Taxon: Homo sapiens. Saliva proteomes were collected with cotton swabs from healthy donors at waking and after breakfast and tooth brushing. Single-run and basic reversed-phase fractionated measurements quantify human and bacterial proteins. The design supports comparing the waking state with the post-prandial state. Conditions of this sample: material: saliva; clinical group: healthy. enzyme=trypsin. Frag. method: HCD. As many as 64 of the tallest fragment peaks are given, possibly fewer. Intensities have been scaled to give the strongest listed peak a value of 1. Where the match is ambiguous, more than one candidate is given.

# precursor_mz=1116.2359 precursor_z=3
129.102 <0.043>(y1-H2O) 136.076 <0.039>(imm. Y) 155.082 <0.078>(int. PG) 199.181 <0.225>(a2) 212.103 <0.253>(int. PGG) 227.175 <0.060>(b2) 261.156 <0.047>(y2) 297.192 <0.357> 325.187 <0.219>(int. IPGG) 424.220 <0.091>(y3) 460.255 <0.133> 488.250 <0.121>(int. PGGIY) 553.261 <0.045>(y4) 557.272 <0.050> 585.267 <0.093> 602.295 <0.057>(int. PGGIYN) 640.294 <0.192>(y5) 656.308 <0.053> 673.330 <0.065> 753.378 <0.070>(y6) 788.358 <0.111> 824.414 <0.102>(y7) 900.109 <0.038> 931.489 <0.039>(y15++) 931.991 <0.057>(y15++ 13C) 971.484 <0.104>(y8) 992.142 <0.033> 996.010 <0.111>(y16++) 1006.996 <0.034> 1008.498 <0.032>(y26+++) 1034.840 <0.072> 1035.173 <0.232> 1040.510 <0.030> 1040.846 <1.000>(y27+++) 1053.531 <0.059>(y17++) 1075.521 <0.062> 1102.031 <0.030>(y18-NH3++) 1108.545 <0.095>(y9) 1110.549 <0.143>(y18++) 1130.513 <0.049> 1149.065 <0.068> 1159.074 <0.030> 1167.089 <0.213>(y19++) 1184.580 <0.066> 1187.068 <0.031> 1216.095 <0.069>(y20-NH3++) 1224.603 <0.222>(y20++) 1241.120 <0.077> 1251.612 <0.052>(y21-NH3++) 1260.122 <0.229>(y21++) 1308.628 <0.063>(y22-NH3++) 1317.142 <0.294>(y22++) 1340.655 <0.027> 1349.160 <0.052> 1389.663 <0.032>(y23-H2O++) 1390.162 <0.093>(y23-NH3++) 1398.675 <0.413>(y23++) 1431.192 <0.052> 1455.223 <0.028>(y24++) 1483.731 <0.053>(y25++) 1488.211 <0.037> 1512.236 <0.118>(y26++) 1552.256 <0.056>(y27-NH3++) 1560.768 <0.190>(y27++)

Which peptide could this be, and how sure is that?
{"IIPGGIYNADLNDEWVQRALHFAISEYNK": "very high, 99%"}